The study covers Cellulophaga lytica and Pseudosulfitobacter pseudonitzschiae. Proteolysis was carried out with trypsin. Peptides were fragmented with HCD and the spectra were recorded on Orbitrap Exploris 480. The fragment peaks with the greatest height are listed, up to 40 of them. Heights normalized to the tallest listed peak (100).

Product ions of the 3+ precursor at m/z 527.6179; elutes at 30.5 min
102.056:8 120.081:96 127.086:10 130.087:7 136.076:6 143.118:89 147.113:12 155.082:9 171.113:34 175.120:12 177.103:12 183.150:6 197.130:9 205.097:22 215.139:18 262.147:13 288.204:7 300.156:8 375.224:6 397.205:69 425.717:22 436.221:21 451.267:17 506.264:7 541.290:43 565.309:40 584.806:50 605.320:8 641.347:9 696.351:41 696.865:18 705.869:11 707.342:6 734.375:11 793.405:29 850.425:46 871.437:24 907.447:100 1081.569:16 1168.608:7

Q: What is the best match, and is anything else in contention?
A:
1. GLEISPIHEVMIDK (prob. 0.99)

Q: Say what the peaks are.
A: imm E 102.056, y1-17 130.087, a2 143.118, y1 147.113, b2 171.113, b3 300.156, y3 375.224, y7^2 436.221, y4 506.264, y9^2 541.290, y10^2 584.806, y11^2 641.347, y12-18^2 696.865, y12^2 705.869, y6 734.375, y7 871.437, y9 1081.569, y10 1168.608

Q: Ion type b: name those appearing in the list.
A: b2 and b3.

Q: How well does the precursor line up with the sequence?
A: The calculated value is m/z 527.6166, and the resulting error is +2.5 ppm.

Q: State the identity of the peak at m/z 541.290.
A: m/z 541.290 is assigned as y9^2, that is, the last 9 residues (PIHEVMIDK), charge 2+.

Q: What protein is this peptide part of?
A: Carbamoyl-phosphate synthase, large subunit (Celly_0164, F0RGH4, Cellulophaga lytica), residues 196 to 209.